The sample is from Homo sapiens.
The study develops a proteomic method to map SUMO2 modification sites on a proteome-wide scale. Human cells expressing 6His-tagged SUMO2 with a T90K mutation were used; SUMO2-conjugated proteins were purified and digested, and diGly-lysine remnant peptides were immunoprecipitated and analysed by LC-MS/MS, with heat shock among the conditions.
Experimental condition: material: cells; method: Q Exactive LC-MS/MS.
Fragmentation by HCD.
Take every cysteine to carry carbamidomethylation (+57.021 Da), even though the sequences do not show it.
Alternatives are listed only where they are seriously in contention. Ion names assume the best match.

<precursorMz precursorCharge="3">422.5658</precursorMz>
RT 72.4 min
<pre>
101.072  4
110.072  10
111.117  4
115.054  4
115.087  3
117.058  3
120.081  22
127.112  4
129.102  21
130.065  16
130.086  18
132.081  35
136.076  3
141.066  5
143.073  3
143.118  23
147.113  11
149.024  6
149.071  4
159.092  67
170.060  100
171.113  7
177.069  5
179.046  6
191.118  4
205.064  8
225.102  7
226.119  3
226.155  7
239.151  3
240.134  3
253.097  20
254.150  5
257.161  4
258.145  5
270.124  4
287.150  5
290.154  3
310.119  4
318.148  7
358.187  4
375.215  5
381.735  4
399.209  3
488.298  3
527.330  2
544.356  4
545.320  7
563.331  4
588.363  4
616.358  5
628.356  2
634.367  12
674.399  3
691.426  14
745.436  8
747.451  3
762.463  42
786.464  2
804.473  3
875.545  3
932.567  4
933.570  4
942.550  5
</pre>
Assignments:
y1: 147.11
y4: 544.36
y5: 691.43
y6: 762.46
y6²⁺: 381.74
y7: 875.55
y8: 932.57
y1-H2O: 129.10
y1-NH3: 130.09
y2-H2O: 257.16
y2-NH3: 258.15
y4-NH3: 527.33
y5-NH3: 674.40
y6-NH3: 745.44
b2-CH4SO: 270.12
int(M(+15.99)GI): 318.15
int(AFR): 375.22
int(IAFR): 488.30
int(FRIQ): 545.32
imm. Q: 101.07
imm. F: 120.08
imm. W: 159.09
y8 13C: 933.57
Hits:
* WM(+15.99)GIAFRIQK (near certain, 99%)
Modified residues: oxidation on M2
Formula: C59H92N16O13S
Calculated monoisotopic mass: 1264.6750 Da
Precursor mass error: +0.4 ppm
Matched intensity: 42%
Bonds covered: 6 of 9
Precursor neutral mass: 1264.676 Da